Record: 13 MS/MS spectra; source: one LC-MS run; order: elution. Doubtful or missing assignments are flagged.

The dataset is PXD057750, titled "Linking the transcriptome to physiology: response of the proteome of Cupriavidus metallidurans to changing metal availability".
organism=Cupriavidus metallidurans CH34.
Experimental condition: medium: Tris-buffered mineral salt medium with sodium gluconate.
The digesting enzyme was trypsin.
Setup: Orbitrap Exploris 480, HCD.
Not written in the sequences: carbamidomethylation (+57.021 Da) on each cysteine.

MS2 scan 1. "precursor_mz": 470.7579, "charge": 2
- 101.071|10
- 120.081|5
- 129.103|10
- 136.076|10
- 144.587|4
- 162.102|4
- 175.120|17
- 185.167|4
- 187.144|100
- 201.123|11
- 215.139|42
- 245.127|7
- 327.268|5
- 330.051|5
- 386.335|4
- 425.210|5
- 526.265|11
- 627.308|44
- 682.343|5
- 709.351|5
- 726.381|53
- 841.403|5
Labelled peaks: 175.120 (y1 +R) | 425.210 (y3 +YS) | 526.265 (y4 +T) | 627.308 (y5 +T) | 726.381 (y6 +V) | 215.139 (b2 +TL) | 245.127 (y2-NH3) | 709.351 (y6-NH3) | 187.144 (a2) | 201.123 (internal VT) | 136.076 (Imm-Y)
Rank 1: TLVTTYSR - 0.95
Explained intensity: 83%
Protein's organism: Cupriavidus metallidurans
Neutral mass: 939.501 Da
Residues the ladder does not order: T1-L2, Y6-S7

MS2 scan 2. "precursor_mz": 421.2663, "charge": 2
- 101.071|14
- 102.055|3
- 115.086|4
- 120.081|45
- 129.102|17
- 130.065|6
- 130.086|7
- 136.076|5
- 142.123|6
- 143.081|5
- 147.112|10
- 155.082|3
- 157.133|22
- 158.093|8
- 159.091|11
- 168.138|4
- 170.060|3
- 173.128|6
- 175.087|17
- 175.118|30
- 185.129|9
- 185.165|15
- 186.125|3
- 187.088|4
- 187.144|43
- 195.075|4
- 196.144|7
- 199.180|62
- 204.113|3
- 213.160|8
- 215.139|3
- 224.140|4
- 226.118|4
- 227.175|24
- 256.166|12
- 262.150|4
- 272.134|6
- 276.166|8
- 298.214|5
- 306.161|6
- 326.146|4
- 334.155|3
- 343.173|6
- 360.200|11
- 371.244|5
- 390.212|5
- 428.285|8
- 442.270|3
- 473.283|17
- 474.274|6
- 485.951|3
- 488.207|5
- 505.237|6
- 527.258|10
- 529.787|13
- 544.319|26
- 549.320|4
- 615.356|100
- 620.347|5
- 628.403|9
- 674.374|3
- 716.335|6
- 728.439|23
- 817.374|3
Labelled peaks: 175.118 (y1 +R) | 360.200 (y3 +AN) | 473.283 (y4 +I) | 544.319 (y5 +A) | 615.356 (y6 +A) | 728.439 (y7 +L) | 227.175 (b2 +IL) | 298.214 (b3 +A) | 158.093 (y1-NH3) | 272.134 (y2-NH3) | 343.173 (y3-NH3) | 199.180 (a2) | 115.086 (internal AA-CO) | 143.081 (internal AA) | 157.133 (internal LA-CO) | 185.129 (internal LA) | 256.166 (internal LAA)
Rank 1: ILAAIANR - 0.95
Explained intensity: 50%
Protein's organism: Cupriavidus metallidurans
Neutral mass: 840.518 Da
Residues the ladder does not order: A6-N7

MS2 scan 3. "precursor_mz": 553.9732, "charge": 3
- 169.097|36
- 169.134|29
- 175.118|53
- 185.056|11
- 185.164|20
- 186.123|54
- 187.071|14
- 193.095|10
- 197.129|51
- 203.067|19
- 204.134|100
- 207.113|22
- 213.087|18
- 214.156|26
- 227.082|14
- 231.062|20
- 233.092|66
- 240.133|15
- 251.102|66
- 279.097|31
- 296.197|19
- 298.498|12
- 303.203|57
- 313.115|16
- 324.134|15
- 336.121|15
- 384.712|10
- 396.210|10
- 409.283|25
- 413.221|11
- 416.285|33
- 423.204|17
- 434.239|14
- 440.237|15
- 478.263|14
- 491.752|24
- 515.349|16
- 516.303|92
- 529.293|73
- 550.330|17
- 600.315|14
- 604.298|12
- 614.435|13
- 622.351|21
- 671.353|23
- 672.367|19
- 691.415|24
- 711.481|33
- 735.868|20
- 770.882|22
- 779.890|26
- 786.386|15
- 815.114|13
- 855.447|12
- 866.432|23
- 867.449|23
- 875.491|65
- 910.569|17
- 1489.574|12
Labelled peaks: no ion series assigned
Rank 1: no peptide assigned
Neutral mass: 1658.898 Da

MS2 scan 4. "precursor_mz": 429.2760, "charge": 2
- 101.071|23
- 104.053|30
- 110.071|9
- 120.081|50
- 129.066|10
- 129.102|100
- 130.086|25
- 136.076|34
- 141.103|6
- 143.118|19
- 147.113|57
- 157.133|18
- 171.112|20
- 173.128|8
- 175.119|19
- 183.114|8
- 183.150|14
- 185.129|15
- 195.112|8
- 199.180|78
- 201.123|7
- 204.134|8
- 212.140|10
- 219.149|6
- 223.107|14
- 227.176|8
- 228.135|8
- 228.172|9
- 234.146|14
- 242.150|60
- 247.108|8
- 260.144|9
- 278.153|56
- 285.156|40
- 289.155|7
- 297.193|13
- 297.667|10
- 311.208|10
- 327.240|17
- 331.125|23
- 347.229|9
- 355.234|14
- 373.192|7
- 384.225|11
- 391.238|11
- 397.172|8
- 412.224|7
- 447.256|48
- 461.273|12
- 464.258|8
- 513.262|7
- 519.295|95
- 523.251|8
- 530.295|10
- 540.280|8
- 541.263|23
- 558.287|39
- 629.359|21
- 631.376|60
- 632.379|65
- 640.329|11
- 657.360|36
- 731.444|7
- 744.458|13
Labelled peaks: 147.113 (y1 +K) | 234.146 (y2 +S) | 347.229 (y3 +L) | 461.273 (y4 +N) | 631.376 (y6 +GL) | 744.458 (y7 +I) | 227.176 (b2 +LI) | 129.102 (y1-H2O) | 130.086 (y1-NH3) | 199.180 (a2)
Rank 1: LIGLNLSK - 0.95
Explained intensity: 26%
Protein's organism: Cupriavidus metallidurans
Neutral mass: 856.537 Da
Residues the ladder does not order: G3-L4
Likely also present: KVSDQVIAGLMK [z=3] - 228.172 (b2) | 278.153 (y2) | 391.238 (y3) | 519.295 (y5) | 558.287 (b5) | 632.379 (y6) | 657.360 (b6) | 731.444 (y7)

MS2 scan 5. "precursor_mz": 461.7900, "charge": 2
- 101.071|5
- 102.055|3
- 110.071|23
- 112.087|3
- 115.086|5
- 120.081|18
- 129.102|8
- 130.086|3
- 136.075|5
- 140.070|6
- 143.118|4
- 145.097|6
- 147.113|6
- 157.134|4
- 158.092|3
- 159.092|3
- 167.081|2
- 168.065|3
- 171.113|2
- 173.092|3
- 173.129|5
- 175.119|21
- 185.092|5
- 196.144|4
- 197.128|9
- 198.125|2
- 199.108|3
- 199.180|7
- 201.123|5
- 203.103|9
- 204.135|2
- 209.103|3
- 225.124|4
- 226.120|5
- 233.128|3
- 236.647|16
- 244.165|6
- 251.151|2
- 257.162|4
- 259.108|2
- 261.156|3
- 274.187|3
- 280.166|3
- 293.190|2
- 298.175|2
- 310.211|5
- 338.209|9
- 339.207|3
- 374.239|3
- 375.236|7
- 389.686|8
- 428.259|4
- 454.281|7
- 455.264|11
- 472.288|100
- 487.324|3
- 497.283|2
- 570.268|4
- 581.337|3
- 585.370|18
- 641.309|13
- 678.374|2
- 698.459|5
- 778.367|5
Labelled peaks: no ion series assigned
Rank 1: no peptide assigned
Neutral mass: 921.565 Da

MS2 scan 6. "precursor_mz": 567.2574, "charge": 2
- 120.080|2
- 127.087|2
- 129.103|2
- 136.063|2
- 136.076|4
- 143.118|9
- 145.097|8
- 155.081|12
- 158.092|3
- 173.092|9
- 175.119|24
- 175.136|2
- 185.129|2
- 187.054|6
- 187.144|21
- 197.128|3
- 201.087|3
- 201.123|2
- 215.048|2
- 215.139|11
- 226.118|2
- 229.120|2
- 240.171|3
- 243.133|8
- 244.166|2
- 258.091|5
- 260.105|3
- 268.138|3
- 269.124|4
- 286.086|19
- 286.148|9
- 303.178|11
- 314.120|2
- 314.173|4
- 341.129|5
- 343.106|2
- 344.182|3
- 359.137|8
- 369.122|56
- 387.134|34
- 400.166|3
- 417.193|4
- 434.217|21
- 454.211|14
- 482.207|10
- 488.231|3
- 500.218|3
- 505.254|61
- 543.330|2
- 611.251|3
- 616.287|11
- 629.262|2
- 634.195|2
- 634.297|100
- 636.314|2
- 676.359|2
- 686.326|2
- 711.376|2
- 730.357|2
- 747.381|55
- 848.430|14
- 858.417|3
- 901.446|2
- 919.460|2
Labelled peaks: no ion series assigned
Rank 1: unidentified
Neutral mass: 1132.500 Da

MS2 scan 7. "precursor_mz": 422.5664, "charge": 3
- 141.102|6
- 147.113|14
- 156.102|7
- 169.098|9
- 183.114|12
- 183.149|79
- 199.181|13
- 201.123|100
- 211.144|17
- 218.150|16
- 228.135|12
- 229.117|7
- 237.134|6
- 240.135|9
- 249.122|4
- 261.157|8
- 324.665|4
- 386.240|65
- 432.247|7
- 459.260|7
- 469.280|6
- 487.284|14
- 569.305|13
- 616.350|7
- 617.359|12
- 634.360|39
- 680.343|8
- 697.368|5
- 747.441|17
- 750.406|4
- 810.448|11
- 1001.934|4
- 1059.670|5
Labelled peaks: 147.113 (y1 +K) | 432.247 (y4 +VAD) | 569.305 (y5 +H) | 697.368 (y6 +Q) | 810.448 (y7 +L) | 229.117 (b2 +DI) | 680.343 (y6-NH3) | 201.123 (a2) | 228.135 (internal AGV)
Rank 1: DIAGVLQHVADK - 0.98
Explained intensity: 32%
Protein's organism: Cupriavidus metallidurans
Neutral mass: 1264.677 Da
Residues the ladder does not order: D1-I2, A3-V5, V9-D11

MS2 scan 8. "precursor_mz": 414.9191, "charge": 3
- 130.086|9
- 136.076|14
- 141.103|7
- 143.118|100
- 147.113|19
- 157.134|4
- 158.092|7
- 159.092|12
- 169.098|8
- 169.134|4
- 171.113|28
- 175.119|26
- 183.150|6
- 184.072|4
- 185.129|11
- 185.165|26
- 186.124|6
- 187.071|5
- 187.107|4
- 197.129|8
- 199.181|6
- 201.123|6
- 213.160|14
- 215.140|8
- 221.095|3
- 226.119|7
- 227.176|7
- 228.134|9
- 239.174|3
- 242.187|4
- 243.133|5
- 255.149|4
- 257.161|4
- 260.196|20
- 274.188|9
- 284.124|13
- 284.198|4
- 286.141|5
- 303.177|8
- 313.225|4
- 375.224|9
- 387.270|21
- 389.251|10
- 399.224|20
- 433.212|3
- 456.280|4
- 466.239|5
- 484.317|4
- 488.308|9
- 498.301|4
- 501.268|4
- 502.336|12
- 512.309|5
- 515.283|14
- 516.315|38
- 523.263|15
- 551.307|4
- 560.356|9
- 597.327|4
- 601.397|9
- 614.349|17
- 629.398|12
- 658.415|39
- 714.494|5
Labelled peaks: 175.119 (y1 +R) | 274.188 (y2 +V) | 387.270 (y3 +L) | 516.315 (y4 +E) | 629.398 (y5 +L) | 515.283 (b5) | 614.349 (b6 +V) | 158.092 (y1-NH3) | 257.161 (y2-NH3) | 498.301 (y4-H2O) | 597.327 (b6-NH3) | 456.280 (internal KLDV)
Rank 1: TGKLDVLELVR - 0.95
Explained intensity: 22%
Protein's organism: Cupriavidus metallidurans
Neutral mass: 1241.735 Da
Residues the ladder does not order: T1-D5

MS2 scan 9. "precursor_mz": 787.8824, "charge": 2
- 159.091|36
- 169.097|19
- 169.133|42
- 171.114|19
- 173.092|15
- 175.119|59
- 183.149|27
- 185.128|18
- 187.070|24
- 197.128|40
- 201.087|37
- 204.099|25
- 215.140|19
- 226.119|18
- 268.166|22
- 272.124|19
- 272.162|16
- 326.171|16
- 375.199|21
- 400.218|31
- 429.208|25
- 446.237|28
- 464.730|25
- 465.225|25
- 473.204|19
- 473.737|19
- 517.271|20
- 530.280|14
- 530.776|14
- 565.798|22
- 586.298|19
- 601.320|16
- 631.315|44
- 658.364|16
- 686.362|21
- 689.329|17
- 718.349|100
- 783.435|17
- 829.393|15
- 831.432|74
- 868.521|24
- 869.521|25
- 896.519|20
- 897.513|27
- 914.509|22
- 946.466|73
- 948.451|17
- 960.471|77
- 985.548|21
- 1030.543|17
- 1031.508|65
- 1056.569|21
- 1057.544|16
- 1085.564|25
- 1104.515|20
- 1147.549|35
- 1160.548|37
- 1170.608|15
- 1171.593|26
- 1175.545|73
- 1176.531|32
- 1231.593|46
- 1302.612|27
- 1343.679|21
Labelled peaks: no ion series assigned
Rank 1: unidentified
Neutral mass: 1573.750 Da
Part of the spectrum fits: M[+15.9949]NKGELVSAIAAEAELSNAAAER [z=3] - 175.119 (y1) | 375.199 (y3) | 446.237 (y4) | 517.271 (y5) | 631.315 (y6) | 689.329 (b6) | 718.349 (y7) | 831.432 (y8) | 946.466 (b9) | 960.471 (y9) | 1031.508 (y10) | 1160.548 (y11) | 1231.593 (y12)

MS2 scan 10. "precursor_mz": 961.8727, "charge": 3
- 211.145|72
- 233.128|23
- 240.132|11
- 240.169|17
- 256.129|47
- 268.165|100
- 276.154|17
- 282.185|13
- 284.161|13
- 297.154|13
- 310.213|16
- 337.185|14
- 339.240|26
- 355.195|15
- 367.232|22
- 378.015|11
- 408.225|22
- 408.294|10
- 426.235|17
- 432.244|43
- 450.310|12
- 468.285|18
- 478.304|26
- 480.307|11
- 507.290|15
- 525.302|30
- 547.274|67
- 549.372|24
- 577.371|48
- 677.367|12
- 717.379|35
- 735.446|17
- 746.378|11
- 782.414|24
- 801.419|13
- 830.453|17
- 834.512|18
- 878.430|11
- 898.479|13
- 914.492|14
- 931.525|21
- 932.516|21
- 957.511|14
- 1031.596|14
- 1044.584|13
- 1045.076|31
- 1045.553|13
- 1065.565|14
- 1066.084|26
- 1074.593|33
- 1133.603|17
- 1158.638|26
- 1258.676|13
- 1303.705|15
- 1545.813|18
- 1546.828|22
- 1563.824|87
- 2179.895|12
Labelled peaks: no ion series assigned
Rank 1: unassigned
Neutral mass: 2882.596 Da

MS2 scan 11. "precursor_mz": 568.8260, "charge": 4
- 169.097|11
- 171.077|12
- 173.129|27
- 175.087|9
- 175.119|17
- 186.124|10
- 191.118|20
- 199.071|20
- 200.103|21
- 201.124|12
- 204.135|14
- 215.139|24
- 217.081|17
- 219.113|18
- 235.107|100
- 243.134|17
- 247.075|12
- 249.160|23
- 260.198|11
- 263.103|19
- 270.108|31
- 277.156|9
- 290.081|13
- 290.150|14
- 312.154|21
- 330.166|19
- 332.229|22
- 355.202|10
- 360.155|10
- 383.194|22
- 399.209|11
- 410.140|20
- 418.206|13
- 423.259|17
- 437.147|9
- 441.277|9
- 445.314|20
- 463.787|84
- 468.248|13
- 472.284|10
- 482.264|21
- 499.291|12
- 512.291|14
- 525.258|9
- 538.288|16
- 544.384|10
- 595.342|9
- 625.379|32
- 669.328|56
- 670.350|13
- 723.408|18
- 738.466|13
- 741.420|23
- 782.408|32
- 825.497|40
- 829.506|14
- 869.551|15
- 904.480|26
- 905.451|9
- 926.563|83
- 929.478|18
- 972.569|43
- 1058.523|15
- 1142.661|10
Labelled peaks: no ion series assigned
Rank 1: not identified
Neutral mass: 2271.275 Da
Part of the spectrum fits: GAAFAACEFIMDYLK [z=3] - 200.103 (b3) | 260.198 (y2) | 418.206 (b5) | 423.259 (y3) | 538.288 (y4) | 669.328 (y5) | 782.408 (y6) | 929.478 (y7) | 1058.523 (y8)

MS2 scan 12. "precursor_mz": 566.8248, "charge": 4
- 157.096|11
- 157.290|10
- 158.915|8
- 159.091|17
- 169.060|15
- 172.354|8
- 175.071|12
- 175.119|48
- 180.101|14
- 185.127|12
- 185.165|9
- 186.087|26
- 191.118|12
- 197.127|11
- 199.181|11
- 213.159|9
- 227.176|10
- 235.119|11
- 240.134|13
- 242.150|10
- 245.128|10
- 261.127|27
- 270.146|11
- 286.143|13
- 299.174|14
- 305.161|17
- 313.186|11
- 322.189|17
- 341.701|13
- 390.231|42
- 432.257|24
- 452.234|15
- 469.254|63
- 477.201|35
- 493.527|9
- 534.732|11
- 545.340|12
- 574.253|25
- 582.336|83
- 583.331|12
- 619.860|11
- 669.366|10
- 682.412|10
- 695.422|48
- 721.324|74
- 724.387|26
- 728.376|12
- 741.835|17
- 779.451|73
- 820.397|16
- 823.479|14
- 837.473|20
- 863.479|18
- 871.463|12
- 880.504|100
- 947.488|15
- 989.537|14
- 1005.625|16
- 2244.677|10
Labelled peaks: 175.119 (y1 +R) | 432.257 (y4 +GSL) | 545.340 (y5 +I) | 682.412 (y6 +H) | 341.701 (y6 2+) | 779.451 (y7 +P) | 390.231 (y7 2+) | 1005.625 (y9 +LL) | 947.488 (b8) | 240.134 (b2-H2O) | 313.186 (internal LQA)
Rank 1: EKQLYDGLLQALLPHIGSLR - 0.90
Explained intensity: 22%
Protein's organism: Cupriavidus metallidurans
Neutral mass: 2263.270 Da
Residues the ladder does not order: E1-L8, L9-A11, G17-L19
Likely also present: IM[+15.9949]TDPFVGQLIFFR [z=3] - 261.127 (b2) | 322.189 (y2) | 469.254 (y3) | 477.201 (b4) | 574.253 (b5) | 695.422 (y5) | 721.324 (b6) | 820.397 (b7) | 823.479 (y6) | 880.504 (y7)

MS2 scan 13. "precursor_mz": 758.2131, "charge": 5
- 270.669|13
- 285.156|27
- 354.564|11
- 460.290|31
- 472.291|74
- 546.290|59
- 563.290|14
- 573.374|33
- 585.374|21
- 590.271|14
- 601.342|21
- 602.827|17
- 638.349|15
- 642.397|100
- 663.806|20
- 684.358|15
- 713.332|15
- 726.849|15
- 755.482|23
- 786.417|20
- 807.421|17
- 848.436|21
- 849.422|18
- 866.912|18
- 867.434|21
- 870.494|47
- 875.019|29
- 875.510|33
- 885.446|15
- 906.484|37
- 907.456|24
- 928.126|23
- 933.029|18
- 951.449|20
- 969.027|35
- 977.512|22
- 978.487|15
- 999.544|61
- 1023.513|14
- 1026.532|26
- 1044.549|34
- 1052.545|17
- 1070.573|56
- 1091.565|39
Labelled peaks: no ion series assigned
Rank 1: none found
Neutral mass: 3786.029 Da